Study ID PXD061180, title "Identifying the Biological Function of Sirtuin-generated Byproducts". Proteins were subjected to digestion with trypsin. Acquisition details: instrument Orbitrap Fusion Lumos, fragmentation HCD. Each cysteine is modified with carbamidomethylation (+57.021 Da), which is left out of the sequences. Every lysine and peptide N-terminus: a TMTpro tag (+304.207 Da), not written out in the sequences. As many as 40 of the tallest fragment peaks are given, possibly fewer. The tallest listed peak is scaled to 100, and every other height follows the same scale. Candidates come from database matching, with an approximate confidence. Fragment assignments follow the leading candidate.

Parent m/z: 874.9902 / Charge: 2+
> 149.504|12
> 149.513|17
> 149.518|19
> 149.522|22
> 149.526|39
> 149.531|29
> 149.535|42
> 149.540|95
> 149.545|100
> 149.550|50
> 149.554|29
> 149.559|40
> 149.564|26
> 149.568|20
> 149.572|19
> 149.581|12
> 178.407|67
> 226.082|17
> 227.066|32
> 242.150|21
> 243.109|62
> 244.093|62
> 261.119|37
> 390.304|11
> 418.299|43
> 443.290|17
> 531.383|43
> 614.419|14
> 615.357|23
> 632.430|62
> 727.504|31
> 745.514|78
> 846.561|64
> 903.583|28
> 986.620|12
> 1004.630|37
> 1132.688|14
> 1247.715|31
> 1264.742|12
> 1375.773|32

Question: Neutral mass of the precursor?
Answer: A neutral mass of 1747.966 Da follows from (m/z − 1.00728) × 2.

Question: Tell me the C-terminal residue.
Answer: Asparagine, N.

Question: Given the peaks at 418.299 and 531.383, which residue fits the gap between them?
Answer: Between the peaks lies a gap of 113.084, matching leucine or isoleucine (L/I), for which the residue mass is 113.084.

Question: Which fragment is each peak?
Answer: 261.119 -> y_2; 418.299 -> b_1; 531.383 -> b_2; 632.430 -> b_3; 745.514 -> b_4; 846.561 -> b_5; 903.583 -> b_6; 1004.630 -> b_7; 1132.688 -> b_8; 1247.715 -> b_9; 1375.773 -> b_10; 243.109 -> y_2-H2O; 244.093 -> y_2-NH3; 614.419 -> b_3-H2O; 727.504 -> b_4-H2O; 986.620 -> b_7-H2O; 390.304 -> a_1; 242.150 -> internal QI

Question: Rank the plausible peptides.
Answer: IITITGTQDQIQN (0.99)

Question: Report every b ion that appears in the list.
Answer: b1, b2, b3, b4, b5, b6, b7, b8, b9 and b10.